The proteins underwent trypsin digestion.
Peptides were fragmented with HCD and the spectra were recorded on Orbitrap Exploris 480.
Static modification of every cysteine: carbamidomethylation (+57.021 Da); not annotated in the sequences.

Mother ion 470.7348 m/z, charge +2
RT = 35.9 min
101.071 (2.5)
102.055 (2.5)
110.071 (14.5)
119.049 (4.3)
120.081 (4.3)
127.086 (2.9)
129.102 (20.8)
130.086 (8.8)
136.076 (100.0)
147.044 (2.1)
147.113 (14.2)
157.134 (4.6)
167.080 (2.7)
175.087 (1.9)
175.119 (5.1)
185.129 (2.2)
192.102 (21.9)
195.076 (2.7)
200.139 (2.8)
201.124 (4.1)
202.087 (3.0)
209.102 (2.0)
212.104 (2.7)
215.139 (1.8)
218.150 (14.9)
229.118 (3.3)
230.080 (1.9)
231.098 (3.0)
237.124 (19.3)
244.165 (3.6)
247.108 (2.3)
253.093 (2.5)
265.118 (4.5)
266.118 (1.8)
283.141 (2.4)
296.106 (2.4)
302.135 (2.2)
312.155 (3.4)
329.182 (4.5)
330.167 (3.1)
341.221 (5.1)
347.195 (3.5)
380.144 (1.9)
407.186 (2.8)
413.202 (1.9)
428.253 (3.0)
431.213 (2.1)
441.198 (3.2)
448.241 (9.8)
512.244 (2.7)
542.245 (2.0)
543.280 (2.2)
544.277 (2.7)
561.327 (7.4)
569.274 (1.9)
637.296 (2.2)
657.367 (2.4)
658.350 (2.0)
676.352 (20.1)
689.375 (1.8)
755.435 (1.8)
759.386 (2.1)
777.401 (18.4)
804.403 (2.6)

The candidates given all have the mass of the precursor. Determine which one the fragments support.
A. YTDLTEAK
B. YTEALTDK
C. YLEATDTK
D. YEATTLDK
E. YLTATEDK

A
Series b and y, matched ions: 9 for A, 4 for B, 2 for C, 2 for D and 2 for E.

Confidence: firm, 99%
Explained peaks: [(102.055, "imm. E"), (129.102, "y1-H2O"), (130.086, "y1-NH3"), (136.076, "imm. Y"), (147.113, "y1"), (200.139, "y2-H2O"), (201.124, "y2-NH3"), (215.139, "internal-LT"), (218.150, "y2"), (229.118, "internal-DL"), (231.098, "internal-TE"), (237.124, "a2"), (247.108, "b2-H2O"), (265.118, "b2"), (302.135, "internal-TEA"), (329.182, "y3-H2O"), (330.167, "y3-NH3"), (347.195, "y3"), (380.144, "b3"), (431.213, "y4-NH3"), (448.241, "y4"), (561.327, "y5"), (676.352, "y6"), (759.386, "y7-H2O"), (777.401, "y7")]